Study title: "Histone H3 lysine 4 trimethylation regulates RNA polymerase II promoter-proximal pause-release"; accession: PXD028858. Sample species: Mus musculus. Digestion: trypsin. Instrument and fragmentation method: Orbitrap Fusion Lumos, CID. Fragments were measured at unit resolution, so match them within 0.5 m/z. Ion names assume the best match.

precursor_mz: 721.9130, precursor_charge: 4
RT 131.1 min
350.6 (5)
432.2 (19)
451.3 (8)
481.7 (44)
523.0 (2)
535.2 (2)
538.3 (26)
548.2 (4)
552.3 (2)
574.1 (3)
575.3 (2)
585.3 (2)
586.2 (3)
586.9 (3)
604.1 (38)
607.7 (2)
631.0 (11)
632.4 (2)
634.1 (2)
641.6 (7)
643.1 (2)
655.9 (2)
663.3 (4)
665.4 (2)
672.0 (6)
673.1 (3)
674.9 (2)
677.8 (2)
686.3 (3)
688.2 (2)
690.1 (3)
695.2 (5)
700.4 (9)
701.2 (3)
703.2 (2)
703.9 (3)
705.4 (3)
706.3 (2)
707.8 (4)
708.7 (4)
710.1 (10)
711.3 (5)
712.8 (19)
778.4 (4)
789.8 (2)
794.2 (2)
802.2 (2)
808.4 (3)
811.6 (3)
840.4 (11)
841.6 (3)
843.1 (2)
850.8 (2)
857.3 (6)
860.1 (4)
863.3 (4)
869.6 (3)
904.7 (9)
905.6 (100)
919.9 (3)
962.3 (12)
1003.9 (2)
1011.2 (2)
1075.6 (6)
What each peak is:
432.2	b5(2+)
451.3	y1
481.7	b6(2+)
538.3	b7(2+)
604.1	y10(3+)
631.0	y5(2+)
700.4	b4
701.2	b4 13C
808.4	y8(2+)
863.3	b5
905.6	y10(2+)
962.3	y11(2+)
1075.6	b7
Candidates, best first:
#1 [TMTpro]-APQVYVLPPPEEEM[Oxidation]TK[TMTpro]K[TMTpro] (prob. 99%)
Modifications: a TMTpro tag on the N-terminus, oxidation on M14, a TMTpro tag on K16 and a TMTpro tag on K17
Molecular formula: C113[13C]21H217N23[15N]6O37S
Calculated mass: 2883.6238 Da
Matched intensity: 60%
Bonds covered: 7 of 16
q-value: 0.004
Order not fixed by the main ion series: A1-V4, P10-E12, E13-K16